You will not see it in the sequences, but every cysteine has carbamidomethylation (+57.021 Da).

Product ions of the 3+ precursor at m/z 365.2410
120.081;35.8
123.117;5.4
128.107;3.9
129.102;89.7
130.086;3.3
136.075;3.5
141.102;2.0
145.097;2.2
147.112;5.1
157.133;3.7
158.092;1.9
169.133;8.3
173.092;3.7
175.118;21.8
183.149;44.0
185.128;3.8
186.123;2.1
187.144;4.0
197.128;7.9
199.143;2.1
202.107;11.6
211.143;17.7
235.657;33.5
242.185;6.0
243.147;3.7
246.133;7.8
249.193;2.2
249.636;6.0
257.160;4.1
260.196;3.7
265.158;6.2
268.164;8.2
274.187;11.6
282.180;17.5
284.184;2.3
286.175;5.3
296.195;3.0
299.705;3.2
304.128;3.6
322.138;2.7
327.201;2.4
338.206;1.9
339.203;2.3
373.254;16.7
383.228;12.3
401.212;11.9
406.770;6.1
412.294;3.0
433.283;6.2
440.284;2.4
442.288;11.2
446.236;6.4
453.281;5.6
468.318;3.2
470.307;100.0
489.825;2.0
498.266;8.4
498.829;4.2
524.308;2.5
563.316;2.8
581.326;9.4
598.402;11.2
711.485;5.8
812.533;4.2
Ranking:
1) PIATLKPVVR, probability 0.99
PTMs: none
Chemical formula: C51H92N14O12
Theoretical neutral mass: 1092.7019 Da
Explained intensity: 61%
Protein: Large ribosomal subunit protein eL13 (rpl13, Q54E20)
Position in protein: 49-58
Protein's organism: Dictyostelium discoideum
Measured neutral mass: 1092.701 Da
Assigned peaks:
m/z 470.307: y4
m/z 183.149: a2
m/z 235.657: y4++
m/z 175.118: y1
m/z 211.143: b2
m/z 282.180: b3
m/z 373.254: y3
m/z 383.228: b4
m/z 274.187: y2
m/z 442.288: y8++
m/z 598.402: y5
m/z 169.133: int PV-CO
m/z 268.164: int IAT-H2O
m/z 197.128: int PV
m/z 433.283: y8-H2O++
m/z 406.770: y7++
m/z 242.185: int LK
m/z 711.485: y6
m/z 453.281: y4-NH3
m/z 286.175: int IAT
m/z 812.533: y7
m/z 498.829: y9++
m/z 257.160: y2-NH3
m/z 185.128: int IA
m/z 173.092: int AT
m/z 157.133: int IA-CO
m/z 299.705: y5++
m/z 296.195: int PVV
m/z 440.284: int TLKP
m/z 145.097: int AT-CO
m/z 199.143: int VV
m/z 489.825: y9-H2O++
m/z 158.092: y1-NH3

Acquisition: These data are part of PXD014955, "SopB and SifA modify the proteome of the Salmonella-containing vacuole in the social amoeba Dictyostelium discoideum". Organisms in this study: Dictyostelium discoideum and Salmonella enterica subsp. enterica serovar Typhimurium str. 14028S. Sample details: fraction: gel slice 7. Digestion enzyme: trypsin. Which instrument and fragmentation? Q Exactive and HCD.